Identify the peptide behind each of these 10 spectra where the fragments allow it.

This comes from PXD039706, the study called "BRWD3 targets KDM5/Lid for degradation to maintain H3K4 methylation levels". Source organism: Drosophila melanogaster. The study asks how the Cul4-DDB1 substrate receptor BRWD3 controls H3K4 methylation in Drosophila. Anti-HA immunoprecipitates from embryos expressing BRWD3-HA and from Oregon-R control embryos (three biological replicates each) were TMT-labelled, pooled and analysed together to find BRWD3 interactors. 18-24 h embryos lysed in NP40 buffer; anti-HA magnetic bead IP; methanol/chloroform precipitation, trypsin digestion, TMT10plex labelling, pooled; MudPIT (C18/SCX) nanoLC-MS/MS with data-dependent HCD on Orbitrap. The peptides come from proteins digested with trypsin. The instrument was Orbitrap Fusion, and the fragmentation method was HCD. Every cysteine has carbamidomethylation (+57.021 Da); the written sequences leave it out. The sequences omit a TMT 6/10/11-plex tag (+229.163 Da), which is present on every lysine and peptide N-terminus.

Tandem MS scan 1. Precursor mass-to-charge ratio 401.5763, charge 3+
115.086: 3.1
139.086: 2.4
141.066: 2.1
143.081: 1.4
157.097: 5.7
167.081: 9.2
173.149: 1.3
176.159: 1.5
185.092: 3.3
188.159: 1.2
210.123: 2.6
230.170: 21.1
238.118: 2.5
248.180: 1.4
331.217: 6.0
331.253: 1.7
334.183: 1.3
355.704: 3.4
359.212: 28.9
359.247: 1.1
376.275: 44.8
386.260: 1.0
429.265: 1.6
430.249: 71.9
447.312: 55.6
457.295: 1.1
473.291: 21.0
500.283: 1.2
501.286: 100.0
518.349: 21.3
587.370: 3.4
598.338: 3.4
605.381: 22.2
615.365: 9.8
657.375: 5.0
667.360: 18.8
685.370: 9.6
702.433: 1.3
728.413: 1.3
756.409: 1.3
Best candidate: EAAPSAAK
Confidence in the match: 99%
Modifications: only the fixed ones
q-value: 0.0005
Protein match: IP17216p (RpL23a, A1A6X4)
Observed mass: 1201.707 Da
Fragment matches: 115.086 is AA-CO internal; 143.081 is AA internal; 157.097 is PS-CO internal; 167.081 is PS-H2O internal; 185.092 is PS internal; 230.170 is tag ion; 331.217 is a1; 359.212 is b1; 359.247 is y1-NH3; 376.275 is y1; 430.249 is b2; 447.312 is y2; 473.291 is a3; 501.286 is b3; 518.349 is y3; 587.370 is y4-H2O; 598.338 is b4; 605.381 is y4; 657.375 is a5; 667.360 is b5-H2O; 685.370 is b5; 702.433 is y5; 728.413 is a6; 756.409 is b6

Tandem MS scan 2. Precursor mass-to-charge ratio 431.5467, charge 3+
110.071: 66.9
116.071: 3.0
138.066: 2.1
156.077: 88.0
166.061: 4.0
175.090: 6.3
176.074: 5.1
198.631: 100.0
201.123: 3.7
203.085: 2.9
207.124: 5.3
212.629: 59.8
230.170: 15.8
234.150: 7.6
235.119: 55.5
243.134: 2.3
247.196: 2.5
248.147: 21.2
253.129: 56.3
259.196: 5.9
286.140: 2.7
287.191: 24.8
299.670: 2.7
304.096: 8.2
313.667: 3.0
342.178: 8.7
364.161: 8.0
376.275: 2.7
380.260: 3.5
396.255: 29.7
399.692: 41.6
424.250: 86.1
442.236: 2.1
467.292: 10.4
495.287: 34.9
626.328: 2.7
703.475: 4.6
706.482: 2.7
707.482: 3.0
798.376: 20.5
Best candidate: GHAMGDLEPH
Confidence in the match: 99%
Modifications: only the fixed ones
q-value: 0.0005
Observed mass: 1291.618 Da
Fragment matches: 110.071 is Imm-H; 138.066 is y1-H2O; 156.077 is y1; 175.090 is AM-CO internal; 203.085 is AM internal; 212.629 is b2^2+; 230.170 is tag ion; 235.119 is y2-H2O; 243.134 is LE internal; 248.147 is b3^2+; 253.129 is y2; 259.196 is a1; 286.140 is GDL internal; 287.191 is b1; 304.096 is MGD internal; 313.667 is b4^2+; 342.178 is b5^2+; 364.161 is y3-H2O; 396.255 is a2; 399.692 is b6^2+; 424.250 is b2; 467.292 is a3; 495.287 is b3; 626.328 is b4; 798.376 is b6

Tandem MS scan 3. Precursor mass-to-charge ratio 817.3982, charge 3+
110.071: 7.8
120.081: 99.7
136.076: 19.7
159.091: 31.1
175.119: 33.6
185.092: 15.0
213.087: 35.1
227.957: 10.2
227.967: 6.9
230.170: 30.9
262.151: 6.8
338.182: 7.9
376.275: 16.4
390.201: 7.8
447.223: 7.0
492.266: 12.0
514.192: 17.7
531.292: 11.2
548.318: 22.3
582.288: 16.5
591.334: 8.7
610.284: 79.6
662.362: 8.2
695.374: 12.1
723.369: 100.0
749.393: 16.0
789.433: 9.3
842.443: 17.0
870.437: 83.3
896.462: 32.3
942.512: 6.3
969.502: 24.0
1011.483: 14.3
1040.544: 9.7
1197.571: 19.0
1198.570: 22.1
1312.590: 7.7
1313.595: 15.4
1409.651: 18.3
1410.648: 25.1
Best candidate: CGYLFVAPDWDFSNPLYR isolated at M+1
Confidence in the match: 99%
Modifications: only the fixed ones
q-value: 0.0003
Protein match: Protein outspread (osp, Q27421)
Observed mass: 2449.173 Da (M+1 peak)
Fragment matches: 120.081 is Imm-F; 136.076 is Imm-Y; 159.091 is Imm-W; 175.119 is y1; 185.092 is PD-CO internal; 213.087 is PD internal; 230.170 is tag ion; 338.182 is y2; 390.201 is b1; 447.223 is b2; 514.192 is PDWD internal; 531.292 is y4-NH3; 548.318 is y4; 582.288 is a3; 610.284 is b3; 662.362 is y5; 695.374 is a4; 723.369 is b4; 749.393 is y6; 842.443 is a5; 870.437 is b5; 896.462 is y7; 969.502 is b6; 1011.483 is y8; 1040.544 is b7; 1197.571 is y9; 1198.570 is y9 isotope; 1312.590 is y10; 1313.595 is y10 isotope; 1409.651 is y11; 1410.648 is y11 isotope

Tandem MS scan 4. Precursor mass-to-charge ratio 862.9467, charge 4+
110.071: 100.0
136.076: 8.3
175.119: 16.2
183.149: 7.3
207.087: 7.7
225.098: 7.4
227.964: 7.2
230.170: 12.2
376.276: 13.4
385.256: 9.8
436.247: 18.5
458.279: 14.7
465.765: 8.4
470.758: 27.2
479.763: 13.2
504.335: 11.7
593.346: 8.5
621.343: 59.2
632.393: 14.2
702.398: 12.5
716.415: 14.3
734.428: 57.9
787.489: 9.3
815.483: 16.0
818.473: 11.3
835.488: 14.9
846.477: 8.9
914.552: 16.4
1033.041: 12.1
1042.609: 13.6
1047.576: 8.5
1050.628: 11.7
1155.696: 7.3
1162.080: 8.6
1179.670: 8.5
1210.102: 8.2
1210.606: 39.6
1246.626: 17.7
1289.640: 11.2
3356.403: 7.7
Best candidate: DIYIHSAPEEN(deam)EELRQDEPLLENVPIR
Confidence in the match: 45%
Other candidates: DIYIHSAPEENEELRQDEPLLENVPIR isolated at M+1 (prob. 35%); anything else (prob. 20%)
Either deamidation, or the instrument picked a heavier isotope.
Observed mass: 3447.758 Da
Fragment matches, assuming the first: 110.071 is Imm-H; 136.076 is Imm-Y; 175.119 is y1; 207.087 is HS-H2O internal; 225.098 is HS internal; 230.170 is tag ion; 385.256 is y3; 436.247 is b5^2+; 458.279 is b2; 470.758 is b6-H2O^2+; 479.763 is b6^2+; 593.346 is a3; 621.343 is b3; 716.415 is b4-H2O; 734.428 is b4; 846.477 is y14^2+; 1033.041 is y17^2+; 1050.628 is y9; 1162.080 is y19^2+; 1179.670 is y10; 1210.606 is y20^2+; 1289.640 is y22^2+

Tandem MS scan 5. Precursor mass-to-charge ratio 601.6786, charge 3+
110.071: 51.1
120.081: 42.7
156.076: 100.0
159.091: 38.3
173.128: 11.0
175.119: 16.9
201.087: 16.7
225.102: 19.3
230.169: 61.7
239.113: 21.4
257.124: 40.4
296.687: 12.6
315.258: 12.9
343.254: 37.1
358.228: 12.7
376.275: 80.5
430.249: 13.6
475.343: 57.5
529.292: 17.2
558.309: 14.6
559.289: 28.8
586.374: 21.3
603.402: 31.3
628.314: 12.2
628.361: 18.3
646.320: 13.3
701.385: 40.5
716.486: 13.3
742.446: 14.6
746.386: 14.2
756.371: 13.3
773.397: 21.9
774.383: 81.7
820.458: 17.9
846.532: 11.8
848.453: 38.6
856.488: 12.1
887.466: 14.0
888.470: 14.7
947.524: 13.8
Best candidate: Q(deam)AESQIAELQVK
Confidence in the match: 85%
Other candidates: anything else (prob. 15%)
Modifications: deamidation on Q1
Observed mass: 1802.014 Da
Fragment matches: 230.169 is tag ion; 376.275 is y1; 430.249 is b2; 475.343 is y2; 559.289 is b3; 586.374 is y3-NH3; 603.402 is y3; 628.314 is b4-H2O; 646.320 is b4; 716.486 is y4; 746.386 is a5; 756.371 is b5-H2O; 774.383 is b5; 887.466 is b6; 888.470 is b6 isotope

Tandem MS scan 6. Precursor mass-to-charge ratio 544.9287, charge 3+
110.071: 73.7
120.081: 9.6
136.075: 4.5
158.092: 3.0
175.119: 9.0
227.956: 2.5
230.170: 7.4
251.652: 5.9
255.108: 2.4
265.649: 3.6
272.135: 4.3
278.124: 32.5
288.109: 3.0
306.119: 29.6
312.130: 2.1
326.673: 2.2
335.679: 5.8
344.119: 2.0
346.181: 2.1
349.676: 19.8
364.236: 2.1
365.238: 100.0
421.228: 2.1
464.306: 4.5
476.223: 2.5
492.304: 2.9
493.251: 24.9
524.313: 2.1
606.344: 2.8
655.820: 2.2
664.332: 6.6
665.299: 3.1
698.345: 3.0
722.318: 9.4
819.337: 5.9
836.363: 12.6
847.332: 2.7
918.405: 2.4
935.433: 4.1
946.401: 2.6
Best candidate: AN(-nh3)HYVNGGDFGNR
Confidence in the match: 70%
Other candidates: anything else (prob. 30%)
Observed mass: 1631.764 Da
Fragment matches: 110.071 is Imm-H; 120.081 is Imm-F; 136.075 is Imm-Y; 158.092 is y1-NH3; 175.119 is y1; 230.170 is tag ion; 272.135 is y2-NH3; 344.119 is NGGD internal; 346.181 is y3; 349.676 is b4^2+; 476.223 is y4-NH3; 493.251 is y4; 665.299 is y6; 698.345 is b4; 722.318 is y7; 819.337 is y8-NH3; 836.363 is y8; 918.405 is y9-NH3; 935.433 is y9

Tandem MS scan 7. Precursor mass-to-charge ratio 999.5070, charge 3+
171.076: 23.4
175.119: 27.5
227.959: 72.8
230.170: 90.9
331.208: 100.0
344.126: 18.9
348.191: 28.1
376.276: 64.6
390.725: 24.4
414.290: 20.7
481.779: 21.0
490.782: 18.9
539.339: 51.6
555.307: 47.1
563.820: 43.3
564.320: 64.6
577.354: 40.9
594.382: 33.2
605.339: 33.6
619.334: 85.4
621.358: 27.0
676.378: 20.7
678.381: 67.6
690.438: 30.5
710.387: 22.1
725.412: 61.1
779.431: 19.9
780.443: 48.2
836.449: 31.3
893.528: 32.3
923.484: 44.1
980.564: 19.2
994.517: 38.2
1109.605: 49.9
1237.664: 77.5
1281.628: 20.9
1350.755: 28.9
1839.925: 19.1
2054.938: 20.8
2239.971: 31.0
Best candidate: LSFW(ox)QTSTGMFGLGQSQTRCTK isolated at M+1
Confidence in the match: 40%
Other candidates: LSFWQTSTGM(ox)FGLGQ(deam)SQTRCTK (prob. 5%); anything else (prob. 55%)
Observed mass: 2995.499 Da (M+1 peak)
Fragment matches, assuming the first: 376.276 is y1; 555.307 is y7^2+; 577.354 is b3; 619.334 is y8^2+; 779.431 is b4; 994.517 is y16^2+; 1109.605 is y7; 1237.664 is y8

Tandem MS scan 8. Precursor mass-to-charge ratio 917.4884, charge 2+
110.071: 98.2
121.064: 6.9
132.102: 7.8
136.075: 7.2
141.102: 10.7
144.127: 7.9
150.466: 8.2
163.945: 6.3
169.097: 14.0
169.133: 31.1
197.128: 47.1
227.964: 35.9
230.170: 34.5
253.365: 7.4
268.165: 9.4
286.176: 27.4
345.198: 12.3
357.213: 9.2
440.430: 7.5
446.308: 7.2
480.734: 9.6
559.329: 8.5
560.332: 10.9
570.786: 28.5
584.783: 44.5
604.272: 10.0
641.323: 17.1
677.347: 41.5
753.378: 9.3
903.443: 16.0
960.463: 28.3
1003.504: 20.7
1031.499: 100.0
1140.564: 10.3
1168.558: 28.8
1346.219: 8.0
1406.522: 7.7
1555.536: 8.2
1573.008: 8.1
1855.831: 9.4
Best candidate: N(deam)GFQPEGAHLPVAPVA
Confidence in the match: 99%
Modifications: deamidation on N1
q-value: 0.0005
Protein match: FI01403p (Lcp65Ag3, Q9I7Q6)
Observed mass: 1832.962 Da
Fragment matches: 110.071 is Imm-H; 141.102 is AP-CO internal; 169.097 is AP internal; 169.133 is PV-CO internal; 197.128 is PV internal; 230.170 is tag ion; 268.165 is y3-H2O; 286.176 is y3; 345.198 is b1; 357.213 is y4; 584.783 is b9^2+; 641.323 is b10^2+; 677.347 is b4; 903.443 is b6; 960.463 is b7; 1003.504 is a8; 1031.499 is b8; 1140.564 is a9; 1168.558 is b9

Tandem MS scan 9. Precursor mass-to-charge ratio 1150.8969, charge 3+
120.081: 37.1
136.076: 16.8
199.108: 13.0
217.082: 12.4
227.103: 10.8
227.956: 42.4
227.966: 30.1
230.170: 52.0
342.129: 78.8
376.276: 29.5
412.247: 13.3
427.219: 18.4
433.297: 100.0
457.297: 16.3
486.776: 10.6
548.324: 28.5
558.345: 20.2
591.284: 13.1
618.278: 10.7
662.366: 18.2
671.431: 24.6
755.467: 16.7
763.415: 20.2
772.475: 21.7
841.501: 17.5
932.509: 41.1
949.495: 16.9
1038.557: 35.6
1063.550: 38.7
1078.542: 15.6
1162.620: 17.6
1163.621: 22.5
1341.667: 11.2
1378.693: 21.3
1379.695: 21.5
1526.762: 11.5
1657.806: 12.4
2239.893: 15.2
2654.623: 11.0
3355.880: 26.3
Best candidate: QVTLTCMVTDFMPEDIYVEWTNN(deam)GK
Confidence in the match: 99%
Modifications: deamidation on N23
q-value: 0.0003
Observed mass: 3449.669 Da
Fragment matches: 120.081 is Imm-F; 136.076 is Imm-Y; 199.108 is PE-CO internal; 217.082 is TD internal; 227.103 is PE internal; 230.170 is tag ion; 342.129 is PED internal; 376.276 is y1; 433.297 is y2; 457.297 is b2; 548.324 is y3; 558.345 is b3; 618.278 is PEDIY internal; 662.366 is y4; 671.431 is b4; 763.415 is y5; 772.475 is b5; 932.509 is b6; 949.495 is y6; 1063.550 is b7; 1078.542 is y7; 1162.620 is b8; 1163.621 is b8 isotope; 1378.693 is b10; 1379.695 is b10 isotope

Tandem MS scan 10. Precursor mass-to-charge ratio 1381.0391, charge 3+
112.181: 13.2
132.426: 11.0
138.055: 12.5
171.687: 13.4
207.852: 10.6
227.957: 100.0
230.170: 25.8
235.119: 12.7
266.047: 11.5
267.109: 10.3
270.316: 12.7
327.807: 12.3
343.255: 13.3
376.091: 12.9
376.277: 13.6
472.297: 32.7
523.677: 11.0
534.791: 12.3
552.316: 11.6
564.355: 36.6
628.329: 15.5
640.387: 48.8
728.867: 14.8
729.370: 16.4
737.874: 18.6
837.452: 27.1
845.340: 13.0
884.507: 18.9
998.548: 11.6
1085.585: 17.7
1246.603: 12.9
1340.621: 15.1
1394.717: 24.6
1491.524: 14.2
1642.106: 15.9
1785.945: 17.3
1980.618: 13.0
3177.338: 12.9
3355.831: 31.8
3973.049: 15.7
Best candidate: IEPAPFNSSTNSLVVPSANEPHEVVSIEESADSTK isolated at M+1
Confidence in the match: 85%
Other candidates: anything else (prob. 15%)
Modifications: only the fixed ones
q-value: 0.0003
Observed mass: 4140.095 Da (M+1 peak)
Fragment matches: 230.170 is tag ion; 343.255 is b1; 376.277 is y1; 472.297 is b2; 564.355 is y3; 640.387 is b4; 837.452 is y6; 884.507 is b6; 998.548 is b7; 1085.585 is b8; 1394.717 is y11; 1785.945 is b15